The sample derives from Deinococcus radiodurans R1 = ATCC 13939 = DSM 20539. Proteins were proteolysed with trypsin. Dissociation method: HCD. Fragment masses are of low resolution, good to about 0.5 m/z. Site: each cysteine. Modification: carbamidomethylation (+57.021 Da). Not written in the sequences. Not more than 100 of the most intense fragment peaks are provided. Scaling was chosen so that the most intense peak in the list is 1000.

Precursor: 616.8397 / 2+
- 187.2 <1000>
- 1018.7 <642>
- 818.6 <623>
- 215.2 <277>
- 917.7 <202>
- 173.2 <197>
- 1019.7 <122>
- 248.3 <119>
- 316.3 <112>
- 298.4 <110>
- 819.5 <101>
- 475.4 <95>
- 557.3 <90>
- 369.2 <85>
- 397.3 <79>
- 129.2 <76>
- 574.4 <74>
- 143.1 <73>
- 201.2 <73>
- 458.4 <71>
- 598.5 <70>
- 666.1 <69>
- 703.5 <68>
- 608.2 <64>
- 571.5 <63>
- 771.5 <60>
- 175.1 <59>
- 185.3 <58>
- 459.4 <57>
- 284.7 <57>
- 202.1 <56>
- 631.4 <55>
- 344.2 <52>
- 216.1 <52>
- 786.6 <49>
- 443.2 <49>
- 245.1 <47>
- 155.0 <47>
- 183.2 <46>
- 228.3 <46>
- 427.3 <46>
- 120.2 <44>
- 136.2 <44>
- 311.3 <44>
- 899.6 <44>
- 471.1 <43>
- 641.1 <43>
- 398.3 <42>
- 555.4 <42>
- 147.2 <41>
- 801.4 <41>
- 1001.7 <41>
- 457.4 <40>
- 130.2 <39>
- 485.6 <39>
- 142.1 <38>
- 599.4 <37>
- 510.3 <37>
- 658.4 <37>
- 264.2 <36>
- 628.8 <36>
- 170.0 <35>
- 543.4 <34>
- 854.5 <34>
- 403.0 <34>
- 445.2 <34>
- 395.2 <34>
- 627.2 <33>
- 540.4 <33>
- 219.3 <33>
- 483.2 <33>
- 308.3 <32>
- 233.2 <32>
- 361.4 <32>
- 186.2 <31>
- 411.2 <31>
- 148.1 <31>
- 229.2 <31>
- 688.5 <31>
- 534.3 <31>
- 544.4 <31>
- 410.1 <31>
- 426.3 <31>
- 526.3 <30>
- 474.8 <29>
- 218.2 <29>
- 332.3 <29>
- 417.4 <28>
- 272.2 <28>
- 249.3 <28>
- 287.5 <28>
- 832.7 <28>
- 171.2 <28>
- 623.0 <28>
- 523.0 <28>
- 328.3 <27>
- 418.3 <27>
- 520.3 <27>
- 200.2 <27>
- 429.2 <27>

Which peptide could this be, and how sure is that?
TLTVDEVNLTK (99%)

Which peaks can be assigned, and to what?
{"187.2": "a2", "1018.7": "y9", "818.6": "y7", "215.2": "b2", "917.7": "y8", "1019.7": "y9 iso1", "248.3": "y2", "316.3": "b3", "298.4": "b3-18", "819.5": "y7 iso1", "475.4": "y4", "557.3": "y5-17 or y10-18^2+", "397.3": "b4-18", "129.2": "y1-18", "574.4": "y5", "703.5": "y6", "899.6": "y8-18", "147.2": "y1", "457.4": "y4-18", "361.4": "y3"}

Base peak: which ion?
m/z 187.2 is assigned as a2, that is, the first 2 residues (TL), charge 1+, minus CO.

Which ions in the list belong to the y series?
y1, y2, y3, y4, y5, y6, y7, y8 and y9.

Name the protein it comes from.
Dihydrolipoamide acetyltransferase component of pyruvate dehydrogenase complex (DR_0032, Q9RYB8), residues 319 to 329.